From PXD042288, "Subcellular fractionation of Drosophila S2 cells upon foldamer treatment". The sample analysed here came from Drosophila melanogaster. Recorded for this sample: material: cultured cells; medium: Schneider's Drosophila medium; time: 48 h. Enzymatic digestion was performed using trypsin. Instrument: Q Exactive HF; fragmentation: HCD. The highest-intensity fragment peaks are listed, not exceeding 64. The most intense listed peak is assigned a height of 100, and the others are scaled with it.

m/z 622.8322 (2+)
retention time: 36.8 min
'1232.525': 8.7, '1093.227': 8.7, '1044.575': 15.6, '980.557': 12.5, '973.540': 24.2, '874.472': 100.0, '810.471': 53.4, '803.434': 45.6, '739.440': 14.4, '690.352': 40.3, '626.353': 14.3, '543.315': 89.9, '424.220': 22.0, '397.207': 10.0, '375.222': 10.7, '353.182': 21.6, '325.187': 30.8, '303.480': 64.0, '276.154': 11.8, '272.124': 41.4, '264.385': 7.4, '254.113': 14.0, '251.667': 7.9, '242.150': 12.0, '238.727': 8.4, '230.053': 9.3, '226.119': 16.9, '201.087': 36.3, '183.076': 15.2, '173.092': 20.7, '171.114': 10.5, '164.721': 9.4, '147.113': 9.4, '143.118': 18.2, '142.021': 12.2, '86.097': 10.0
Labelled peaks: 147.113 y1 | 276.154 y2 | 375.222 y3 | 543.315 y5 | 690.352 y6 | 803.434 y7 | 874.472 y8 | 973.540 y9 | 1044.575 y10 | 201.087 b2 | 272.124 b3 | 626.353 y6-CH4SO | 739.440 y7-CH4SO | 810.471 y8-CH4SO | 183.076 b2-H2O | 254.113 b3-H2O | 353.182 b4-H2O | 424.220 b5-H2O | 173.092 a2 | 143.118 int AV-CO | 171.114 int AV | 242.150 int AAV | 397.207 int PAVE | 86.097 imm. L/I
Possible peptides:
1) EAAVALM[Oxidation]PAVEK: 0.99
Modified residues: oxidation on M7 | Elemental formula: C54H93N13O18S | Precursor mass error: +1.3 ppm | Bond coverage: 9 of 11 | Precursor neutral mass: 1243.650 Da | Residues whose order the peaks leave open: E1-A2, P8-A9